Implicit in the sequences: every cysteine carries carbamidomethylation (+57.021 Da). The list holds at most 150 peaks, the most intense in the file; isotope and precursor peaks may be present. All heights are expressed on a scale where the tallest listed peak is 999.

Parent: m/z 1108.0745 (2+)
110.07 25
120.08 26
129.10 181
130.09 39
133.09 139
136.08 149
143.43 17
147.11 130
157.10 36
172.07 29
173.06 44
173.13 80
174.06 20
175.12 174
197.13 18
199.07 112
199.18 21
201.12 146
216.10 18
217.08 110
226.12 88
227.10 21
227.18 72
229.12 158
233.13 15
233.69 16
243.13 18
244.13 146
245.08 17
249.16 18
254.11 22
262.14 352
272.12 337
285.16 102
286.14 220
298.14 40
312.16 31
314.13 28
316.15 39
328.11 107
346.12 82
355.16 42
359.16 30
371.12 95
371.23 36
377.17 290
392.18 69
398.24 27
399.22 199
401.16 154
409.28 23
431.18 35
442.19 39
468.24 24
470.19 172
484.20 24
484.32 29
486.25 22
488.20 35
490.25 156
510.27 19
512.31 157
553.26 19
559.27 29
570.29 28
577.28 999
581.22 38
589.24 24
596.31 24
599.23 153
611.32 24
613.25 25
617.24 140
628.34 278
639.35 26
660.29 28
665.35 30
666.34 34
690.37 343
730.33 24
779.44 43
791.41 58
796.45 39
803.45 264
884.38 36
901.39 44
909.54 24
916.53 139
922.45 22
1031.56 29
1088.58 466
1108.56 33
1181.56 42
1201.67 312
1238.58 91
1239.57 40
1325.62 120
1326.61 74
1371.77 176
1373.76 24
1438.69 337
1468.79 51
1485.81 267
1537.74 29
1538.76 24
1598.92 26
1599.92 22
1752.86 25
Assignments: 147.11 y1, 262.14 y2, 377.17 y3, 490.25 y4, 577.28 y5, 690.37 y6, 803.45 y7, 916.53 y8, 1031.56 y9, 1088.58 y10, 1201.67 y11, 1371.77 y13, 1485.81 y14, 173.06 b2, 272.12 b3, 401.16 b4, 488.20 b5, 617.24 b6, 730.33 b7, 901.39 b9, 129.10 y1-18, 130.09 y1-17, 359.16 y3-18, 559.27 y5-18, 1468.79 y14-17, 254.11 b3-18, 470.19 b5-18, 599.23 b6-18, 244.13 a3, 157.10 internal GV, 172.07 internal NG, 173.13 internal IS-28, 199.07 internal ES-18, 199.18 internal LL-28, 201.12 internal IS, 217.08 internal ES, 227.18 internal LL, 229.12 internal VE, 243.13 internal EI, 285.16 internal ING, 286.14 internal GVE, 298.14 internal VES-18, 316.15 internal VES, 328.11 internal ESE-18, 346.12 internal ESE, 398.24 internal INGL, 399.22 internal LLGD, 431.18 internal SLDD
Sequence: DGVESEINGLLGDILISLDDK, 99%
Modifications: none | Chemical formula: C95H159N23O37 | Precursor error: +3.5 ppm | Share of listed intensity explained: 70% | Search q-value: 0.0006 | Measured neutral mass: 2214.134 Da | Stretches of unproven order: D1-G2

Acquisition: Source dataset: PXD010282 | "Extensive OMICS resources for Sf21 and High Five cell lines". Species listed for the study: Spodoptera frugiperda and Trichoplusia ni. Sample details: strain: Sf21; material: cells; extract: tryptic peptides, high pH reversed-phase prefractionated; method: MaxQuant Andromeda peak list, HCD FTMS. Proteins were subjected to digestion with trypsin. Fragment peaks have been charge-reduced to 1+ wherever their charge could be determined.